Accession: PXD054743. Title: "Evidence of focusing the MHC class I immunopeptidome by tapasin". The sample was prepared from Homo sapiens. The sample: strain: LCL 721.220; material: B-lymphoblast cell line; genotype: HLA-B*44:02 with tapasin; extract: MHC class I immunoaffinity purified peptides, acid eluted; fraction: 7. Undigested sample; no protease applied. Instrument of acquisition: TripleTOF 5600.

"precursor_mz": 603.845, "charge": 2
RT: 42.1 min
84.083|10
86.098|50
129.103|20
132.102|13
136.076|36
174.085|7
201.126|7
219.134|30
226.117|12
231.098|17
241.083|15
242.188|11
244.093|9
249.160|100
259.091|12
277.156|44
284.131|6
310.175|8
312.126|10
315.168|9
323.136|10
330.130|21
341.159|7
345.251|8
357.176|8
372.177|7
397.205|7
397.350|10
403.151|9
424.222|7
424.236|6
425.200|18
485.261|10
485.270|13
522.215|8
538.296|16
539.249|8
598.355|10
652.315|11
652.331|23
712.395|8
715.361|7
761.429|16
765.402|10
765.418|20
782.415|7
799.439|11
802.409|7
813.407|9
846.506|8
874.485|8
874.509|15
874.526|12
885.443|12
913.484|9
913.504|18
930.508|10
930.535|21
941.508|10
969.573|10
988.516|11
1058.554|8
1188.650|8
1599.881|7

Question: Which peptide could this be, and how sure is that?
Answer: YIIKQDINSL, probability 99%

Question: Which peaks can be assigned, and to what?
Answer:
| m/z | ion |
|---|---|
| 86.098 | immonium L/I |
| 132.102 | y1 |
| 136.076 | immonium Y |
| 201.126 | y2-H2O |
| 219.134 | y2 |
| 242.188 | IK internal |
| 244.093 | QD internal |
| 249.160 | a2 |
| 277.156 | b2 |
| 315.168 | y3-H2O |
| 357.176 | QDI internal |
| 538.296 | b9++ |
| 761.429 | b6 |
| 799.439 | y7-H2O |
| 874.509 | b7 |
| 913.504 | y8-NH3 |
| 930.535 | y8 |
| 1058.554 | b9-NH3 |
Likely also present: EEALILDNKY, 2+, precursor 604.32. Ions: b3 330.130, y3 424.222, y4 539.249, y5 652.331, y6 765.418